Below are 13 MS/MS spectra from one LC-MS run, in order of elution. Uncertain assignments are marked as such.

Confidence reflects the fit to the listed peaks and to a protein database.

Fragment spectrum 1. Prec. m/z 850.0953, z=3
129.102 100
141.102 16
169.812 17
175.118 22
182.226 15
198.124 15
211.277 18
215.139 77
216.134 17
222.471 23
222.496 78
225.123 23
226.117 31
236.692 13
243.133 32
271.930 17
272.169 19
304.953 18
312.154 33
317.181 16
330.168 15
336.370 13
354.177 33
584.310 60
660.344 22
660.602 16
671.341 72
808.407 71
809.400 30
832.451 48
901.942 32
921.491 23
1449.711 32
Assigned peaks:
175.118,y1
198.124,int. PQ-CO
215.139,a2
216.134,int. SK
225.123,b2-H2O
226.117,int. PQ
243.133,b2
272.169,y2
312.154,b3-H2O
317.181,int. TSK
330.168,b3
354.177,int. PQQ
584.310,y5
671.341,y6
808.407,y7
901.942,y16++
921.491,y8
1449.711,y13
Putative peptide: ELSVTSKPQQPSESQLHSPSQPR as its M+1 isotope - 90%

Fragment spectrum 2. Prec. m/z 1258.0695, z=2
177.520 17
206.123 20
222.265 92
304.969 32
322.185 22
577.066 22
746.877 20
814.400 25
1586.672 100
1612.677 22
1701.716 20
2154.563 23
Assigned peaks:
322.185,y2
814.400,b7
1586.672,y13
Putative peptide: LTALDYHNPSGFNC[Carbamidomethyl]KDETEFR as its M+1 isotope - 55%

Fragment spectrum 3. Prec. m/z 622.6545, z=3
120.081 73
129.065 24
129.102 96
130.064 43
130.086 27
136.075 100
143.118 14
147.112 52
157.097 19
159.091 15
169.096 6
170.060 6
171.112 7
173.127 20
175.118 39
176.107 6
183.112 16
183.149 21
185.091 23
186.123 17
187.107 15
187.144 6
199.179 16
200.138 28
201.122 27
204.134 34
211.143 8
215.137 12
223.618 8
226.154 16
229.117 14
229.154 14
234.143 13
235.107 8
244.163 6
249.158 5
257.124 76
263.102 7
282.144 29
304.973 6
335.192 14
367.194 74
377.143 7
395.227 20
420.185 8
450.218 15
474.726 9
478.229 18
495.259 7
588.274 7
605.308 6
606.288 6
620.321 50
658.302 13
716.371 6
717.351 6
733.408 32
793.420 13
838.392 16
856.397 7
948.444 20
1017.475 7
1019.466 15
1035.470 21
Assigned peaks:
129.102,y1-H2O
130.086,y1-NH3
136.075,immonium Y
147.112,y1
234.143,y2
335.192,y3
450.218,y4
620.321,y6
658.302,b6
733.408,y7
838.392,b8-H2O
856.397,b8
1019.466,b9
Putative peptide: SSEPKEPTYLLGIDTSK as its M+1 isotope - 99%

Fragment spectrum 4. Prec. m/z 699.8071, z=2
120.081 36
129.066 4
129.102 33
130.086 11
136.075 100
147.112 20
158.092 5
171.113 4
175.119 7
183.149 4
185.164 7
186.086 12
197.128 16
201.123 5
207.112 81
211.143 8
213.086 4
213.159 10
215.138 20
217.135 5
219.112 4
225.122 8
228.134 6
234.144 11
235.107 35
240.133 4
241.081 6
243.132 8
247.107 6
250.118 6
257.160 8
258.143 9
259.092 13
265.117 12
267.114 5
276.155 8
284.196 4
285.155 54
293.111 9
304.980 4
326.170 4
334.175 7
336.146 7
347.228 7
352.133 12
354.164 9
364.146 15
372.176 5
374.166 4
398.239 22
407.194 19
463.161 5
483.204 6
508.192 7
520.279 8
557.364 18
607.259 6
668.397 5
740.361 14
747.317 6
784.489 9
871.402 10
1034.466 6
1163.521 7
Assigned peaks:
129.102,y1-H2O
130.086,y1-NH3
136.075,immonium Y
147.112,y1
207.112,a2
235.107,b2
258.143,y2-H2O
265.117,int. YE-CO
276.155,y2
293.111,int. YE
334.175,int. GYI
352.133,int. YMG
364.146,b3
407.194,y3
520.279,y4
740.361,y6
871.402,y7
1034.466,y8
Putative peptide: AYEYMGYIMEK as its M+1 isotope - 99%

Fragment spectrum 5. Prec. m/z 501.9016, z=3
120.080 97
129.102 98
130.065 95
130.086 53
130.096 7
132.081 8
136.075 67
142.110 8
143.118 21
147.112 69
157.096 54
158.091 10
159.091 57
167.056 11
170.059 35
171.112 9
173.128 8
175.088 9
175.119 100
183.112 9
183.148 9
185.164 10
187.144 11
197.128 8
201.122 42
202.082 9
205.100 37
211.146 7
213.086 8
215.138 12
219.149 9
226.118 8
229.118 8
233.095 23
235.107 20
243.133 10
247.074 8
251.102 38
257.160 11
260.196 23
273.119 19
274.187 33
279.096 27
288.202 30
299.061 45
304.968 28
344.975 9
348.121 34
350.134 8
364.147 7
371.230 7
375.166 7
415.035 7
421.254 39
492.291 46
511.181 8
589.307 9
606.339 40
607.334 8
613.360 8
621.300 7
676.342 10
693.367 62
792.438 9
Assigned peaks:
120.080,immonium F
136.075,immonium Y
158.091,y1-NH3
175.119,y1
205.100,a2
233.095,b2
257.160,y2-NH3
273.119,int. SNA
274.187,y2
348.121,b3
350.134,int. DYA
364.147,int. YAE
421.254,y3
492.291,y4
511.181,b4
589.307,y5-NH3
606.339,y5
676.342,y6-NH3
693.367,y6
792.438,y7
Putative peptide: TMDYAEVSNAFVR as its M+1 isotope - 99%

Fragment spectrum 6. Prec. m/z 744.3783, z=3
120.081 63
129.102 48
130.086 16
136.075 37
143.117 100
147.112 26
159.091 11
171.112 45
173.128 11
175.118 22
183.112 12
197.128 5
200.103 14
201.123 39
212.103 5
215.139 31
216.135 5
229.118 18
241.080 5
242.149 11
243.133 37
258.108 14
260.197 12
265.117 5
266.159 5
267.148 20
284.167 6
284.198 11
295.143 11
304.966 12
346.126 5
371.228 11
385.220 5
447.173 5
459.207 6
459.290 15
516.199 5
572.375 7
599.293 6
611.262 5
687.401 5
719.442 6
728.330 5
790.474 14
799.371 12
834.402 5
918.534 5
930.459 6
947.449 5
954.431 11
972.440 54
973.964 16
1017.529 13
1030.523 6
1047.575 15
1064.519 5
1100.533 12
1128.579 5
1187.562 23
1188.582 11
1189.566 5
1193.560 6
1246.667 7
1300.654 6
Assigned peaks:
129.102,y1-H2O
130.086,y1-NH3
143.117,a2
147.112,y1
171.112,b2
173.128,int. LS-CO
183.112,int. LS-H2O
201.123,int. LS
215.139,int. EL-CO
216.135,int. SK
243.133,int. EL
266.159,y2-H2O
267.148,y2-NH3
284.167,y2
284.198,b3
346.126,int. SEE
371.228,b4
385.220,y3
447.173,int. TSEE
459.207,int. SEEL
599.293,y5-H2O
728.330,y6-H2O
799.371,b8-H2O
930.459,y16++
954.431,y8-H2O
972.440,y8
973.964,y17++
1030.523,y18++
1100.533,y9
1187.562,y10
1300.654,y11
Putative peptide: GILSTSEELLSKPEEMTTHK as its M+1 isotope - 99%

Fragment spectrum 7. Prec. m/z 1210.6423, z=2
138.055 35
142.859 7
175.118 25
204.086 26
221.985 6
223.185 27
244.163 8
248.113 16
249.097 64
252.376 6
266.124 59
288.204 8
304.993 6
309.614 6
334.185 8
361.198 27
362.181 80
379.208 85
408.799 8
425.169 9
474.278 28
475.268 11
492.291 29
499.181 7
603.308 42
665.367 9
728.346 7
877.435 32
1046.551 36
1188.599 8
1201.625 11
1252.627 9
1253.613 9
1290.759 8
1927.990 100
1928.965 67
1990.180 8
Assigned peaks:
175.118,y1
248.113,b2-H2O
249.097,b2-NH3
266.124,b2
288.204,y2
361.198,b3-H2O
362.181,b3-NH3
379.208,b3
474.278,b4-H2O
475.268,b4-NH3
492.291,b4
603.308,y5
1046.551,y9
1201.625,prec-NH3++
1927.990,y17
Putative peptide: QHIIPLENVTIDSIKDEGELR as its M+1 isotope - 90%

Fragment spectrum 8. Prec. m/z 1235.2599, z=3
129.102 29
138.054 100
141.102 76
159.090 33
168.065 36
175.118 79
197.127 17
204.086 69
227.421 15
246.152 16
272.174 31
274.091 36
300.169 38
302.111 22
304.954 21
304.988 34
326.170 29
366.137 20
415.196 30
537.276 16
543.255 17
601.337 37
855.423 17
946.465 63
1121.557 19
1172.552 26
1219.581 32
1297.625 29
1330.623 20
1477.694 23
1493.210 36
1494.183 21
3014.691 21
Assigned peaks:
159.090,immonium W
175.118,y1
246.152,y2
272.174,a2
300.169,b2
415.196,b3
601.337,y5
946.465,y8
1219.581,y11
1330.623,y12-NH3
1493.210,y26++
Putative peptide: LWDSSQPISSQQTHLEFLQEQSSVETDNLQAR as its M+2 isotope - 90%

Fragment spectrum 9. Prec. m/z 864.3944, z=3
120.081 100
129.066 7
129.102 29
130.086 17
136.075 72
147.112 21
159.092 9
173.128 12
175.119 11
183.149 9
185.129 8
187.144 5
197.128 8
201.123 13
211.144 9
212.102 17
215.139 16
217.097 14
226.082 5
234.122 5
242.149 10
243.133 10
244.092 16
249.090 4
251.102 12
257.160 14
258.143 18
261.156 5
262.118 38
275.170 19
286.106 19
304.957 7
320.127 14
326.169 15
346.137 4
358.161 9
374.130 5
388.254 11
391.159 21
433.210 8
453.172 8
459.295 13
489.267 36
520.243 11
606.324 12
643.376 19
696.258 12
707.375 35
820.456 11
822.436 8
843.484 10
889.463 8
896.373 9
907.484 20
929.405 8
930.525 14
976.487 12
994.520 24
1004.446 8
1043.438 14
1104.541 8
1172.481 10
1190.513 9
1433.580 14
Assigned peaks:
120.081,immonium F
129.102,y1-H2O
130.086,y1-NH3
136.075,immonium Y
147.112,y1
173.128,int. SL-CO
185.129,int. AI
187.144,int. IT-CO
197.128,int. IT-H2O
201.123,int. SL
215.139,int. IT
226.082,int. NE-H2O
234.122,a2
242.149,int. IQ
244.092,int. NE
249.090,int. TM[Oxidation]
251.102,int. YS
257.160,y2-H2O
258.143,y2-NH3
262.118,b2
275.170,y2
320.127,int. TM[Oxidation]A
374.130,b3-NH3
388.254,y3
391.159,b3
433.210,int. ITM[Oxidation]A
453.172,int. HEAD
459.295,y4
606.324,y5
643.376,y6-CH4SO
707.375,y6
820.456,y7
907.484,y8
930.525,y9-CH4SO
994.520,y9
1004.446,b8
1190.513,b10
1433.580,b12
Putative peptide: FNEFSLHEADQDYSSITM[Oxidation]AIQK as its M+1 isotope - 99%

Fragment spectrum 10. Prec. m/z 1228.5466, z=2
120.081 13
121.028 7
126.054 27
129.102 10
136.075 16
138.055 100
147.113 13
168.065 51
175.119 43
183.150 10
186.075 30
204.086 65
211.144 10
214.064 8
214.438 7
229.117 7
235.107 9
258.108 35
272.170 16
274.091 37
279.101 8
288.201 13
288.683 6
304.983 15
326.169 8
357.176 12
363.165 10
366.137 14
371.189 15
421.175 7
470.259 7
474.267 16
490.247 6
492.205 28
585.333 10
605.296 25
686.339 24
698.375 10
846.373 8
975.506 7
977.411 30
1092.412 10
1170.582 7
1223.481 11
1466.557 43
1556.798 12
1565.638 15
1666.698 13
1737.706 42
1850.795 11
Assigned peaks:
136.075,immonium Y
175.119,y1
235.107,b2
363.165,b3
371.189,int. QEL
474.267,y4
492.205,b4
605.296,b5
686.339,y6
846.373,y7
977.411,y8
1223.481,y10
1466.557,y12
1565.638,y13
1666.698,y14
1737.706,y15
1850.795,y16
Putative peptide: AYQELLATVNEMDMC[Carbamidomethyl]PDEAVR as its M+1 isotope - 99%

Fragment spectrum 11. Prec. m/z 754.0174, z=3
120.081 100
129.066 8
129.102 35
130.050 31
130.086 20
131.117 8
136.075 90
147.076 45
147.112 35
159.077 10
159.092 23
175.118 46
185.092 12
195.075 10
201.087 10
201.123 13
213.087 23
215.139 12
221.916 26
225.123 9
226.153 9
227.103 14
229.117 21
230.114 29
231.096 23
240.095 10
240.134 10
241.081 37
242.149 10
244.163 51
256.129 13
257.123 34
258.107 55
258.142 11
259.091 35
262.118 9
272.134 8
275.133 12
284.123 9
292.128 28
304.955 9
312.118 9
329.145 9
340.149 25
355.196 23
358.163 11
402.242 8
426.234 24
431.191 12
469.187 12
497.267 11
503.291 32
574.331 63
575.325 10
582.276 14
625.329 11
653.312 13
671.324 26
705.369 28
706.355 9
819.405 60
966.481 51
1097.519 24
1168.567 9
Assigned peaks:
120.081,immonium F
136.075,immonium Y
175.118,y1
201.087,int. EA
201.123,int. EV-CO
215.139,int. TL
229.117,int. EV
230.114,int. QE-CO
231.096,a2
240.095,int. QE-H2O
241.081,b2-H2O
258.107,int. QE
259.091,b2
262.118,int. FN
272.134,y2-NH3
292.128,int. YQ
329.145,int. QEA
340.149,b3-H2O
358.163,b3
402.242,y3
469.187,b4-H2O
503.291,y4
574.331,y5
582.276,b5-H2O
653.312,b6-H2O
671.324,b6
705.369,y6
819.405,y7
966.481,y8
1097.519,y9
1168.567,y10
Putative peptide: EEVELAYQEAMFNMATLNR as its M+1 isotope - 99%

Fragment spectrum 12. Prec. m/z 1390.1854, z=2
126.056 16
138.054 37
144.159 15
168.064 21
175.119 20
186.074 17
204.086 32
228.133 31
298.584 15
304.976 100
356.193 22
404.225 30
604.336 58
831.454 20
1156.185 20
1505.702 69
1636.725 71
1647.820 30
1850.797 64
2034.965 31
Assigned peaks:
175.119,y1
228.133,b2
356.193,b3
404.225,y3
604.336,y5
831.454,y8
1505.702,y14
1636.725,y15
2034.965,y19
Putative peptide: VQQFLQALDVMGTEEEEAGVTVTQR as its M+1 isotope - 90%

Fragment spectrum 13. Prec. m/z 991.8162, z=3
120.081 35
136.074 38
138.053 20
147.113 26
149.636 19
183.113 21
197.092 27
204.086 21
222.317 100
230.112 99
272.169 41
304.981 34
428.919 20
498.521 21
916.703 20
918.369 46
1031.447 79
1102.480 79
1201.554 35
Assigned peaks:
230.112,b2
272.169,y2
918.369,y7
1031.447,y8
1102.480,y9
1201.554,y10
Putative peptide: TQAQQTQDLLTQLTAEVAIDENC[Carbamidomethyl]QPR as its M+2 isotope - 60%

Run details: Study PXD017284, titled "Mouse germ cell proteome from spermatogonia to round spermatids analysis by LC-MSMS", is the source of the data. This sample is of Mus musculus origin. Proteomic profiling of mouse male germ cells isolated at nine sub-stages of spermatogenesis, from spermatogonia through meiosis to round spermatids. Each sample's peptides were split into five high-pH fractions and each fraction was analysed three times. Protease used: trypsin. Instrument and fragmentation method: Q Exactive HF, HCD.